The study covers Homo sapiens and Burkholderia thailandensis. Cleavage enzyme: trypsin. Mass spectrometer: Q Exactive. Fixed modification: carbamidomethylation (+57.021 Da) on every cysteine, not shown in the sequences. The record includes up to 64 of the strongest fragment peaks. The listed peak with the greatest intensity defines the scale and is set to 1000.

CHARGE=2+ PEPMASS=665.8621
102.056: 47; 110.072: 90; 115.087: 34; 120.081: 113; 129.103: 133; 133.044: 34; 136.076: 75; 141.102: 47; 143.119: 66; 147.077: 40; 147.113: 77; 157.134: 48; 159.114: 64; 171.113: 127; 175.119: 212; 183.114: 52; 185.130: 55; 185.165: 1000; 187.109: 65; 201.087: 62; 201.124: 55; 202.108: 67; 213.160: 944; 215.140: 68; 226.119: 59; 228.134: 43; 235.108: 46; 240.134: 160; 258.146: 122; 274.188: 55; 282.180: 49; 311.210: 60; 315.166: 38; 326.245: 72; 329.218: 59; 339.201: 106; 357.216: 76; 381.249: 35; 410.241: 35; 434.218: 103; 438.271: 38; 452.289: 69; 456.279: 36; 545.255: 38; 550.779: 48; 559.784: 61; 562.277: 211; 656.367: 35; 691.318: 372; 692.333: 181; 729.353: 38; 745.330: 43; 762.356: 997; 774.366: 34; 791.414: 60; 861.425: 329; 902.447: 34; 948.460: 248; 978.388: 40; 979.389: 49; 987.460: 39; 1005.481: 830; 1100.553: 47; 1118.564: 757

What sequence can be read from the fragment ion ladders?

From precursor m/z 665.8621 and charge 2+, the neutral mass comes to 1329.710 Da.

y series | from C-terminus | start H2O + H+ (19.018):
y1 175.119: +156.101 = R
y2 274.188: +99.069 = V
y3 434.218: +160.030 = C(+57.02)
y4 562.277: +128.059 = Q
y5 691.318: +129.041 = E
y6 762.356: +71.038 = A
y7 861.425: +99.069 = V
y8 948.460: +87.035 = S
y9 1005.481: +57.021 = G
y10 1118.564: +113.083 = L/I
Last y ion to MH+: 212.15 = a gap (could be L/I + V, in either order)

b series, N-terminal end first, starting from the mass of a proton (1.007):
b2 213.160: +212.153 = a gap (could be L/I + V, in either order)
b3 326.245: +113.085 = L/I

Partial sequence: (212.153 Da)LGSVAEQCVR. L = Leu or Ile.

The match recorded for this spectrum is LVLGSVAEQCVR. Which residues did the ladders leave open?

212.153 Da is LV, whose residues add up to 212.152.
The whole peptide comes to 1329.707 Da, against 1329.710 measured.

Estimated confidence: confident, 99%
Peaks accounted for: [(175.12, "y1"), (274.19, "y2"), (434.22, "y3"), (562.28, "y4"), (691.32, "y5"), (762.36, "y6"), (861.43, "y7"), (948.46, "y8"), (1005.48, "y9"), (1118.56, "y10"), (559.78, "y10^2"), (213.16, "b2"), (326.25, "b3"), (545.26, "y4-NH3"), (745.33, "y6-NH3"), (987.46, "y9-H2O"), (1100.55, "y10-H2O"), (550.78, "y10-H2O^2"), (452.29, "b5-H2O"), (185.17, "a2"), (143.12, "internal LG-CO"), (159.11, "internal SV-CO"), (171.11, "internal LG"), (187.11, "internal SV"), (201.09, "internal AE"), (240.13, "internal LGS-H2O"), (258.15, "internal LGS"), (315.17, "internal GSVA"), (357.22, "internal VLGS"), (102.06, "imm. E"), (133.04, "imm. C(cam)")]